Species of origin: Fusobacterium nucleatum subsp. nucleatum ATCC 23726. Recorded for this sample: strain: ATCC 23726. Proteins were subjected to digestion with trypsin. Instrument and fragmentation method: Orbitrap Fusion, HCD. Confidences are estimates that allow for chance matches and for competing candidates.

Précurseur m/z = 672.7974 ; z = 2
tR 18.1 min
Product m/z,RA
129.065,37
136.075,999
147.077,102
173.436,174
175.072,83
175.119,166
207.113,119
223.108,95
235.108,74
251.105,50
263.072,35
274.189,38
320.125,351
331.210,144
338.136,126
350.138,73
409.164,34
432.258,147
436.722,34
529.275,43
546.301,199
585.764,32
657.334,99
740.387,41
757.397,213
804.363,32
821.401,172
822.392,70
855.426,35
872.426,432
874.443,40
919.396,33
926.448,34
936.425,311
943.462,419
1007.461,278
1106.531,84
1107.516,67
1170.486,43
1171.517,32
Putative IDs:
#1 SSYADM(ox)QNTGVR (prob. 0.99)
Theoretical neutral mass: 1343.5776 Da
Error: +2.0 ppm
Matched intensity: 89%
Taxon: Fusobacterium nucleatum
Measured neutral mass: 1343.580 Da
Residues whose order the peaks leave open: M6-Q7
Assignments: 136.08 = Y immonium, 147.08 = a2, 175.07 = b2, 175.12 = y1, 207.11 = internal-YA-CO, 223.11 = internal-SY-CO, 235.11 = internal-YA, 251.11 = internal-SY, 263.07 = internal-DM(ox), 274.19 = y2, 320.13 = b3-H2O, 331.21 = y3, 338.14 = b3, 350.14 = internal-YAD, 432.26 = y4, 529.28 = y5-NH3, 546.30 = y5, 585.76 = y10++, 657.33 = y6-NH3, 757.40 = y7-CH4SO, 804.36 = y7-NH3, 821.40 = y7, 872.43 = y8-CH4SO, 919.40 = y8-NH3, 936.43 = y8, 943.46 = y9-CH4SO, 1007.46 = y9, 1106.53 = y10-CH4SO, 1170.49 = b11